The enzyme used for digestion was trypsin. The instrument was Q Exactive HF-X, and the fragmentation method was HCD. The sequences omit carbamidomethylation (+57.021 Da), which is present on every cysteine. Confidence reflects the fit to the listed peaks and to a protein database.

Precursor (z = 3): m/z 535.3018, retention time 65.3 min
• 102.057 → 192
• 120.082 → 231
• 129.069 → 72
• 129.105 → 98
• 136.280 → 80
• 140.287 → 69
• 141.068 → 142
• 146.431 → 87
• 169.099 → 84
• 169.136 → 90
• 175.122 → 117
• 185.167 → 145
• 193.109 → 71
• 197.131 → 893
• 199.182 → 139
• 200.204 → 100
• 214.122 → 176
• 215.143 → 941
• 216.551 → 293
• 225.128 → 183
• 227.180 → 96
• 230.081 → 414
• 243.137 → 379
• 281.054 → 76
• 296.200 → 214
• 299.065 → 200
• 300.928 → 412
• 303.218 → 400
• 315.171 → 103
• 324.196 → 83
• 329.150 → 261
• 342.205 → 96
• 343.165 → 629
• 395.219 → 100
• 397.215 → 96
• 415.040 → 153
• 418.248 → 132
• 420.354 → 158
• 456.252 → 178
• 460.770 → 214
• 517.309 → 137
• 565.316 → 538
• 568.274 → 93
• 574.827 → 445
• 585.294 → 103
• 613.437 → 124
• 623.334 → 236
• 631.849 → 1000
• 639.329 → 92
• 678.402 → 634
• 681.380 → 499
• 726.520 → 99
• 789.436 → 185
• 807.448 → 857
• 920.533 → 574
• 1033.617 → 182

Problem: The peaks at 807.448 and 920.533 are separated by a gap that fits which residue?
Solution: Gap of 113.085 observed, consistent with residue mass 113.084 for leucine or isoleucine (L/I).

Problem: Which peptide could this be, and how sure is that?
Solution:
- ELVNDLLEIFDRK	99%

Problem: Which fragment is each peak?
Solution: a(1) (102.057), imm F (120.082), y(1)-H2O (129.105), internal LL-CO (199.182), internal VN (214.122), a(2) (215.143), b(2)-H2O (225.128), internal LL (227.180), internal ND (230.081), b(2) (243.137), y(2) (303.218), b(3)-H2O (324.196), internal VND (329.150), b(3) (342.205), internal NDL (343.165), y(6)-H2O^2 (395.219), y(3) (418.248), b(4) (456.252), y(7)^2 (460.770), y(8)^2 (517.309), y(4) (565.316), y(9)^2 (574.827), y(10)-NH3^2 (623.334), y(10)^2 (631.849), y(5) (678.402), y(11)^2 (681.380), y(6)-H2O (789.436), y(6) (807.448), y(7) (920.533), y(8) (1033.617)

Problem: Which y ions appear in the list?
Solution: y2, y3, y4, y5, y6, y7, y8, y9, y10 and y11.

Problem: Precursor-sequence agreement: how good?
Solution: The m/z should be 535.2945 in theory, so the error is +13.6 ppm.

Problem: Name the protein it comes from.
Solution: Uncharacterized protein (CNY62_01830, A0A1D2LTL2, Brochothrix thermosphacta), residues 51 to 63 (other genes whose proteins hold it: 1).

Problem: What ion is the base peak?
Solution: mz=631.849; ion=y(10)^2; description=the last 10 residues (NDLLEIFDRK), charge 2+